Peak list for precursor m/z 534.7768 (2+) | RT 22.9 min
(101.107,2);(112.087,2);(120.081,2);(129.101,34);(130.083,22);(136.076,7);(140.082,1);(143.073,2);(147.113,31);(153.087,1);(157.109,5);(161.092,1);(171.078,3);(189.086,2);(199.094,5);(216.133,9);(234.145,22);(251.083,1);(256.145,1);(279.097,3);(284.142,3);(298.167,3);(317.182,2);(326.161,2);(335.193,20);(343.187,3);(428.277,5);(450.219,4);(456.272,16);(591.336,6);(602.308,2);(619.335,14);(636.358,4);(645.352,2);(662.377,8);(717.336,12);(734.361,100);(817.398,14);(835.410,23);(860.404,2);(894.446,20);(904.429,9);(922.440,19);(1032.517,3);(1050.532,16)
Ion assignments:
101.107	immonium K
112.087	immonium R-NH3
129.101	y1-H2O+
136.076	immonium Y
147.113	y1+
161.092	internal-TS-CO
171.078	internal-TS-H2O
189.086	internal-TS
216.133	y2-H2O+
234.145	y2+
279.097	internal-YD
317.182	y3-H2O+
326.161	b2-NH3+
335.193	y3+
343.187	b2+
428.277	a3+
450.219	y4+
456.272	b3+
591.336	a4+
602.308	b4-NH3+
619.335	b4+
717.336	b5-NH3+
734.361	b5+
817.398	b6-H2O+
835.410	b6+
894.446	a7+
904.429	b7-H2O+
922.440	b7+
Possible peptides:
  RWIYDTSK - 0.99
Mods: none | Molecular formula: C49H73N13O14 | Monoisotopic mass: 1067.5400 Da | Precursor mass error: -0.9 ppm | Intensity explained: 83% | Bond coverage: 6 of 7 | Observed mass: 1067.539 Da

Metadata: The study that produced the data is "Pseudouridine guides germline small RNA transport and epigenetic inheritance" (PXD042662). The sample derives from Arabidopsis thaliana. The sample: extract: anti-GFP immunoprecipitation. The digestion used trypsin. Acquired on Orbitrap Exploris 480.